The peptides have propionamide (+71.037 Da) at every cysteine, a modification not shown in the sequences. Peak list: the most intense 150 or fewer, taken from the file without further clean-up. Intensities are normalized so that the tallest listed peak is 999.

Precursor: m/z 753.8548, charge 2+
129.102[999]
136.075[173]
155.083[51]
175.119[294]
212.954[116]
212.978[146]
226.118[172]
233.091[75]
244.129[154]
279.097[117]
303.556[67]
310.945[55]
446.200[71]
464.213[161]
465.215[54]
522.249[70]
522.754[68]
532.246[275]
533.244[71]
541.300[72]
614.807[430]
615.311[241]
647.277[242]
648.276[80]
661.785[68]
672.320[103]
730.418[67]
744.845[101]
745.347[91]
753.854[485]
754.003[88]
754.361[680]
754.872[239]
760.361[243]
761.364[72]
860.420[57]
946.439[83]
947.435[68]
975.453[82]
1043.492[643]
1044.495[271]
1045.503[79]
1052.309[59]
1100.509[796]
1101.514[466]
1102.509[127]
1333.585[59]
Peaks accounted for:
ion	m/z
y1 +R	175.12
y4 +QND	532.25
y5 +D	647.28
y6 +L	760.36
y7 +W	946.44
y8 +P	1043.49
y8 2+	522.25
y9 +G	1100.51
y10 2+ +K	614.81
y11 2+ +D	672.32
b2 +YD	279.10
b4 +KG	464.21
b7 +PWL	860.42
b8 +D	975.45
b4-H2O	446.20
parent-H2O 2+	744.85
parent 2+	753.85
internal-GP	155.08
internal-DK	244.13
Imm-Y	136.08
b4 isotope	465.22
y8 2+ isotope	522.75
y10 2+ isotope	615.31
y5 isotope	648.28
parent-H2O 2+ isotope	745.35
parent 2+ isotope	754.36
y6 isotope	761.36
y7 isotope	947.44
y8 isotope	1044.50
y8 2nd isotope	1045.50
y9 isotope	1101.51
y9 2nd isotope	1102.51
Best candidate: YDKGPWLDQNDR
Confidence: 0.99
Formula: C66H95N19O22; Calculated mass: 1505.6899 Da; Error: +3.4 ppm; Matched intensity: 75%; Cleavages seen: 9 of 11; Protein: NADH dehydrogenase [ubiquinone] 1 alpha subcomplex subunit 10, mitochondrial (NDUFA10, P34942); Location: 266-277; Organism: Bos taurus; Order not fixed by the main ion series: Q9-D11

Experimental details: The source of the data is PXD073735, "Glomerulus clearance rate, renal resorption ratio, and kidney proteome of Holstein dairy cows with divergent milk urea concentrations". Origin (species): Bos taurus. Sample details: strain: German Holstein; material: kidney cortex and medulla; medium: total mixed ration, 15% crude protein. Protein digestion was performed with trypsin. Data were collected on Q Exactive HF.